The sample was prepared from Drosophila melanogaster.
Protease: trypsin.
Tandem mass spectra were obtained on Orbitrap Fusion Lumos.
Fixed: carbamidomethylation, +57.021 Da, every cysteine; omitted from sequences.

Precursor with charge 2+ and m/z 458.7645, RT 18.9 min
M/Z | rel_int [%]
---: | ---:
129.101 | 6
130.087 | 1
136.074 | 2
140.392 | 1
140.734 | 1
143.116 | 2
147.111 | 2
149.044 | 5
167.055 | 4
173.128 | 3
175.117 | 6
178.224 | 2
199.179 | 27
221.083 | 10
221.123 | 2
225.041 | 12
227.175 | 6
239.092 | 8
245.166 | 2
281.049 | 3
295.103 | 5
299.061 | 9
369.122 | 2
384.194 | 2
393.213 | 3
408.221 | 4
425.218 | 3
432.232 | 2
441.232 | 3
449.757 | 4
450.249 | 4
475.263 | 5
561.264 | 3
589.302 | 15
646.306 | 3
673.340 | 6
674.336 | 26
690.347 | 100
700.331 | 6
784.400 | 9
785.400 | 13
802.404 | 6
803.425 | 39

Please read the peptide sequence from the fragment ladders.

The precursor ion at m/z 458.7645 carries charge 2+, so its neutral mass is 915.514 Da.

y ladder, read from the C-terminal end, beginning with water plus a proton (19.018):
y1 175.117: +156.099 = R
y? 475.263: +300.146 = a gap (residues unknown)
y? 589.302: +114.039 = N
y? 690.347: +101.045 = T
y? 803.425: +113.078 = L/I
From the final y ion to the whole peptide (MH+): 113.10 = L/I

Together the steps give LLTN[300.146 Da]R, with each open stretch written as its mass. Read L as L or I.

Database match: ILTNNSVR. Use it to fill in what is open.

Gap 300.146 -> NSV (300.143)
Peptide mass: 915.514 Da (calculated).

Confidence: 0.98
Peak labels:
| m/z | ion |
|---|---|
| 175.117 | y1+ +R |
| 475.263 | y4+ +NSV |
| 589.302 | y5+ +N |
| 690.347 | y6+ +T |
| 803.425 | y7+ +L |
| 227.175 | b2+ +IL |
| 393.213 | y7-H2O++ |
| 199.179 | a2+ |
| 449.757 | p-H2O++ |
| 450.249 | p-NH3++ |